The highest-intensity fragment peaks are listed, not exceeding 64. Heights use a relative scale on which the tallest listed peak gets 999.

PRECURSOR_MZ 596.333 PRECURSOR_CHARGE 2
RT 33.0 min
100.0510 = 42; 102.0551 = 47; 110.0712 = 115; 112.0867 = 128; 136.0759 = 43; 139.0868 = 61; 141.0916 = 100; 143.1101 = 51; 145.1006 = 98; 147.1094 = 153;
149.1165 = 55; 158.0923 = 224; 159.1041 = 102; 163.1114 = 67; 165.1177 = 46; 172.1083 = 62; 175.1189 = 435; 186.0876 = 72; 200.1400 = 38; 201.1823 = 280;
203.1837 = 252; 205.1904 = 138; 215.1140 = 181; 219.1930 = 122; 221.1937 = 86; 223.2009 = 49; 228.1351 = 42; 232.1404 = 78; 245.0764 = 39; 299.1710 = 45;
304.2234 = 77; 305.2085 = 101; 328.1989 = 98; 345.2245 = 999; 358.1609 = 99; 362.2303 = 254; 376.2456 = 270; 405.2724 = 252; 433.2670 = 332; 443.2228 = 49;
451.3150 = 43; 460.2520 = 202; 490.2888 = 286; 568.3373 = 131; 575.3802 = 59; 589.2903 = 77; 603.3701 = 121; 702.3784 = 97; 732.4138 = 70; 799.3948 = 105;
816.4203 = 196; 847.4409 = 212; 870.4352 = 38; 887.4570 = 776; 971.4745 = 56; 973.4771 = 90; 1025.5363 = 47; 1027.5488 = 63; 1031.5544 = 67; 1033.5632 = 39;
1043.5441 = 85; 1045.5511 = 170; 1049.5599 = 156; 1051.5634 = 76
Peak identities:
* 175.12 = y1 +R
* 232.14 = y2 +G
* 345.22 = y3 +L
* 460.25 = y4 +D
* 589.29 = y5 +E
* 702.38 = y6 +L
* 816.42 = y7 +N
* 376.25 = b1 +(itraq8)-A
* 490.29 = b2 +N
* 603.37 = b3 +L
* 732.41 = b4 +E
* 847.44 = b5 +D
* 158.09 = y1-NH3
* 215.11 = y2-NH3
* 328.20 = y3-NH3
* 443.22 = y4-NH3
* 799.39 = y7-NH3
* 575.38 = a3
* 200.14 = int NL-CO
* 228.14 = int NL
* 245.08 = int ED
* 358.16 = int LED
* 102.06 = immonium E
* 112.09 = immonium R-NH3
What it could be:
1. (itraq8)-ANLEDLGR | firm, 99%
Modified residues: an iTRAQ 8-plex tag on the N-terminus; Formula: C43[13C]7H86N15[15N]O17; Calculated mass: 1190.6562 Da; Backbone bonds with an ion: 7 of 7; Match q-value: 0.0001; Organism: Capra hircus; Precursor neutral mass: 1190.651 Da; Residues the ladder does not order: none

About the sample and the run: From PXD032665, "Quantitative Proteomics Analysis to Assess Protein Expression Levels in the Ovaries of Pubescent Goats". Sample from Capra hircus. Sample conditions: strain: Anhui white goat; material: ovary; itraq mix: prepubertal and pubertal ovaries. Peptides were generated by digestion with trypsin. Source instrument: Q Exactive HF.